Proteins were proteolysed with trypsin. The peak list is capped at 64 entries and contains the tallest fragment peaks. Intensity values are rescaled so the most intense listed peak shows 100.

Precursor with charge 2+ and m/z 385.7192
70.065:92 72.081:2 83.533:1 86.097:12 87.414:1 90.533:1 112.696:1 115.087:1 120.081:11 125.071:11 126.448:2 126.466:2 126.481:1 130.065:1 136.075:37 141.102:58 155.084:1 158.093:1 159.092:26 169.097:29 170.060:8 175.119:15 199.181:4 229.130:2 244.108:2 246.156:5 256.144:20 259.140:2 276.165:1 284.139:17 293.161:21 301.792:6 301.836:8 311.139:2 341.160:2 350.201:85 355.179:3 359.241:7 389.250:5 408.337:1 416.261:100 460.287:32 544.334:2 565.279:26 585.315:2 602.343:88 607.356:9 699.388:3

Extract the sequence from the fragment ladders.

The precursor sits at m/z 385.7192 with charge 2+, so the neutral mass is 769.424 Da.

y ions in order from the C-terminus, measured from water plus a proton (19.018):
y1 175.119: +156.101 = R
y2 246.156: +71.037 = A
y3 359.241: +113.085 = L/I
y4 416.261: +57.020 = G
y5 602.343: +186.082 = W
y6 699.388: +97.045 = P
Gap between the last y ion and the whole peptide (MH+): 71.04 = A

Series: b; read from: N-terminus; start: a proton (1.007):
b2 169.097: +168.090 = perhaps A + P (order unknown)
b3 355.179: +186.082 = W

Match = APWGLAR, mass (calc.) = 769.424 Da. These steps cannot tell L from I.

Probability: 99%
Marked peaks: 175.12 y1, 246.16 y2, 359.24 y3, 416.26 y4, 602.34 y5, 699.39 y6, 350.20 y6++, 169.10 b2, 355.18 b3, 158.09 y1-NH3, 229.13 y2-NH3, 585.32 y5-NH3, 293.16 y5-NH3++, 141.10 a2, 244.11 int. WG, 256.14 int. PW-CO, 284.14 int. PW, 341.16 int. PWG, 70.07 P immonium, 86.10 L/I immonium, 159.09 W immonium